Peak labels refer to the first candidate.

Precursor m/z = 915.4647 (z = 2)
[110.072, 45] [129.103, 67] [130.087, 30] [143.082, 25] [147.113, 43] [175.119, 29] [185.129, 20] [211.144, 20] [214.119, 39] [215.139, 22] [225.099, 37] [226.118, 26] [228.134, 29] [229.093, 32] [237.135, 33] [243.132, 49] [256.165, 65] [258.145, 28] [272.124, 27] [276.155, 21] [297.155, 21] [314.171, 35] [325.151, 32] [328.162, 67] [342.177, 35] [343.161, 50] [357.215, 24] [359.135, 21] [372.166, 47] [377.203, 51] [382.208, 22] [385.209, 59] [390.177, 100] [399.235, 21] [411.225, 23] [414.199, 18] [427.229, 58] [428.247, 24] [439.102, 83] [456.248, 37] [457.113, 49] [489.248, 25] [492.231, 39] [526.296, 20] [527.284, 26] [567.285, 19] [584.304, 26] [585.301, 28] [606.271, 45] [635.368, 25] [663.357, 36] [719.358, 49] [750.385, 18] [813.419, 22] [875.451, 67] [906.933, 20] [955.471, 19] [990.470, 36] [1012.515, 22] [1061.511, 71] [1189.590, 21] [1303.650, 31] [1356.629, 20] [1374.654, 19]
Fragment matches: 129.10 [y1-H2O] | 130.09 [y1-NH3] | 143.08 [b2] | 147.11 [y1] | 256.17 [b3] | 258.15 [y2-H2O] | 272.12 [internal EAA] | 276.16 [y2] | 314.17 [internal AIE] | 343.16 [internal LND] | 357.22 [a4] | 377.20 [y3] | 385.21 [b4] | 456.25 [b5] | 492.23 [y4] | 527.28 [b6] | 606.27 [y5] | 719.36 [y6] | 875.45 [y8] | 955.47 [b10] | 990.47 [y9] | 1012.52 [b11] | 1061.51 [y10] | 1189.59 [y11] | 1303.65 [y12]
Sequence: AAIEAANKADGVLNDTEK [near certain, 99%]
PTMs: none
Monoisotopic mass: 1828.9167 Da
Matched intensity: 44%
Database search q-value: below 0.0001
Protein: Iron-sulfur cluster biogenesis chaperone, mitochondrial (hsp70-5, Q7RVX2)
Protein positions: 569-586
Species: Neurospora crassa
Observed mass: 1828.915 Da
Order not fixed by the main ion series: none

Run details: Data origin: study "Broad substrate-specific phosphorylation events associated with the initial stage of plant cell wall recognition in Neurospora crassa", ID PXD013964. Source organism: Neurospora crassa. Experimental condition: strain: FGSC 2489; genotype: wild type; medium: Vogel's salts, pre-grown on 2% sucrose; treatment: D-galacturonic acid + L-rhamnose; dose: 1 mM each; time: 2 minute. Protease: trypsin. The peptides were measured on Q Exactive.